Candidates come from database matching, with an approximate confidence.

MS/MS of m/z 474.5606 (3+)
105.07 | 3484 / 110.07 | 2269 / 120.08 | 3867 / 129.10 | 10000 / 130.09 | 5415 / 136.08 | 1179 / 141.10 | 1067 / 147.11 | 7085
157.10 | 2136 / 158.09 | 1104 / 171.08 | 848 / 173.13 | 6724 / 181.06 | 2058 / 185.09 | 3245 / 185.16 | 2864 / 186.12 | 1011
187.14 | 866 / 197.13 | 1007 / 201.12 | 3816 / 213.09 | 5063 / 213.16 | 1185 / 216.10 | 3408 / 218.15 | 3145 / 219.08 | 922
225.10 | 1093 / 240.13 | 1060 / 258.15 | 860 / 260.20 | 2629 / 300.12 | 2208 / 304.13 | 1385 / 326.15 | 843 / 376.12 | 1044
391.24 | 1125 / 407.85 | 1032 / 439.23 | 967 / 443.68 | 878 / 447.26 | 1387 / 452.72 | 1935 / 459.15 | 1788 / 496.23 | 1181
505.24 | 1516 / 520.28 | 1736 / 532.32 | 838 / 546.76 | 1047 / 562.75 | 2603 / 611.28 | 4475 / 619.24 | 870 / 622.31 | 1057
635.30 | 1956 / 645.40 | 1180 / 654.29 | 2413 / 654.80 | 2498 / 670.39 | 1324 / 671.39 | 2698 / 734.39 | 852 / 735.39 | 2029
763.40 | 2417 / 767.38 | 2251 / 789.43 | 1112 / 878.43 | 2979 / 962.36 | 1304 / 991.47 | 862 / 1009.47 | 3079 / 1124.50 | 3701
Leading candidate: ISPDMDKDEMLK (high, 99%)
Modified residues: none | Molecular formula: C59H100N14O22S2 | Theoretical neutral mass: 1420.6578 Da | Error: +1.5 ppm | Intensity explained: 51% | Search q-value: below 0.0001 | Protein match: Dihydroorotate dehydrogenase (quinone) (pyrD, A0AAI8MMI6) | Location: 216-227 | Neutral mass: 1420.660 Da | Residues whose order the peaks leave open: none
Fragment ions: {"129.10": "y1-H2O", "130.09": "y1-NH3", "147.11": "y1", "173.13": "a2", "201.12": "b2", "260.20": "y2", "300.12": "int(SPD)", "376.12": "int(DEM)", "391.24": "y3", "407.85": "y10+++", "459.15": "int(PDMD)", "496.23": "y8-H2O++", "505.24": "y8++", "520.28": "y4", "562.75": "y9++", "611.28": "y10++", "635.30": "y5", "654.80": "y11++", "763.40": "y6", "878.43": "y7", "991.47": "y8-H2O", "1009.47": "y8", "1124.50": "y9"}

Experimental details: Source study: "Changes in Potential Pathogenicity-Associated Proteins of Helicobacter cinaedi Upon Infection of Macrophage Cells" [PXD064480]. The specimen is from Helicobacter cinaedi CCUG 18818 = ATCC BAA-847. Experimental condition: strain: ATCC BAA-847. enzyme=trypsin. Acquisition was done on Q Exactive HF.